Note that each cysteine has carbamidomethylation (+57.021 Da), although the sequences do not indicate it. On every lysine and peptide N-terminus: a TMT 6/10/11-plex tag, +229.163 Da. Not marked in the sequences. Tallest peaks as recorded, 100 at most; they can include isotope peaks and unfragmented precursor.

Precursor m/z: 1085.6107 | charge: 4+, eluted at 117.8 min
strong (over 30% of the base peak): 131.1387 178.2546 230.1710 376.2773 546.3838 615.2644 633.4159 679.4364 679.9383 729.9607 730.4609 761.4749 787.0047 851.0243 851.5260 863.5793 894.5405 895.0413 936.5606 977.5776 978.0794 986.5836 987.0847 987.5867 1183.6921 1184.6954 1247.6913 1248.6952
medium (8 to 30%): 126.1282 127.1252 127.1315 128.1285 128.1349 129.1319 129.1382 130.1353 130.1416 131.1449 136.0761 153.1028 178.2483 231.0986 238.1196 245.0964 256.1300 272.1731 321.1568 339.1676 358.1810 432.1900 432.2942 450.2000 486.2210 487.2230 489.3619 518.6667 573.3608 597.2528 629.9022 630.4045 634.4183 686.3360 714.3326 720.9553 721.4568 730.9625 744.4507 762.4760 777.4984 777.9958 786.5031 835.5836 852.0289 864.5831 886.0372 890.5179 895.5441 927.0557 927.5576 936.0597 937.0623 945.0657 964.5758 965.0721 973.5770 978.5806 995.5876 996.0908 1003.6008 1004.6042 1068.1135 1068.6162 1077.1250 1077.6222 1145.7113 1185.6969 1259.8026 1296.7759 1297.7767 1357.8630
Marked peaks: {"376.2773": "y1", "489.3619": "y2", "546.3838": "y3", "633.4159": "y4", "761.4749": "y5", "890.5179": "y6", "1003.6008": "y7", "1247.6913": "y9", "863.5793": "b3", "432.2942": "b3++", "1145.7113": "b6", "573.3608": "b6++", "629.9022": "b7++", "1357.8630": "b8", "679.4364": "b8++", "729.9607": "b9++", "786.5031": "b10++", "851.0243": "b11++", "894.5405": "b12++", "945.0657": "b13++", "995.5876": "b14++", "1077.1250": "b15++", "744.4507": "y5-NH3", "986.5836": "y7-NH3", "1183.6921": "y9-CH4SO", "1296.7759": "y10-CH4SO", "720.9553": "b9-H2O++", "777.4984": "b10-H2O++", "936.0597": "b13-H2O++", "1068.1135": "b15-H2O++", "835.5836": "a3", "231.0986": "int. TE", "238.1196": "int. PGT-H2O", "245.0964": "int. PM(ox)", "256.1300": "int. PGT", "358.1810": "int. LPM(ox)", "486.2210": "int. PGTTE", "487.2230": "int. PM(ox)LE", "615.2644": "int. PGTTEE", "136.0761": "immonium Y", "230.1710": "whole tag", "126.1282": "reporter", "127.1252": "reporter", "127.1315": "reporter", "128.1285": "reporter", "128.1349": "reporter", "129.1319": "reporter", "129.1382": "reporter", "130.1353": "reporter", "130.1416": "reporter", "131.1387": "reporter", "131.1449": "reporter", "630.4045": "b7++ M+1", "634.4183": "y4 M+1", "679.9383": "b8++ M+1", "721.4568": "b9-H2O++ M+1", "730.4609": "b9++ M+1", "730.9625": "b9++ M+2", "762.4760": "y5 M+1", "777.9958": "b10-H2O++ M+1", "787.0047": "b10++ M+1", "851.5260": "b11++ M+1", "852.0289": "b11++ M+2", "864.5831": "b3 M+1", "895.0413": "b12++ M+1", "895.5441": "b12++ M+2", "936.5606": "b13-H2O++ M+1", "937.0623": "b13-H2O++ M+2", "987.5867": "y7-NH3 M+1", "996.0908": "b14++ M+1", "1004.6042": "y7 M+1", "1068.6162": "b15-H2O++ M+1", "1077.6222": "b15++ M+1", "1184.6954": "y9-CH4SO M+1", "1185.6969": "y9-CH4SO M+2", "1248.6952": "y9 M+1", "1297.7767": "y10-CH4SO M+1"}
Best match: YLKPGQLVTLESTTYPGTTEEVILPM(ox)LEQSGLK (very strong, 99%)
Error: +5.6 ppm
Intensity explained: 81%
Source protein: Nucleotide sugar dehydrogenase (Dhaf_4504, B8FWK7)
Protein's organism: Desulfitobacterium hafniense
Stretches of unproven order: Y1-K3, P4-Q6, P16-L24, P25-M26

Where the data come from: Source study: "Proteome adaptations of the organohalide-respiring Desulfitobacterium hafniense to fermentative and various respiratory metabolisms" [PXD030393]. Sample: Desulfitobacterium hafniense DCB-2. The digestion used trypsin. Acquisition: HCD on Orbitrap Fusion Lumos.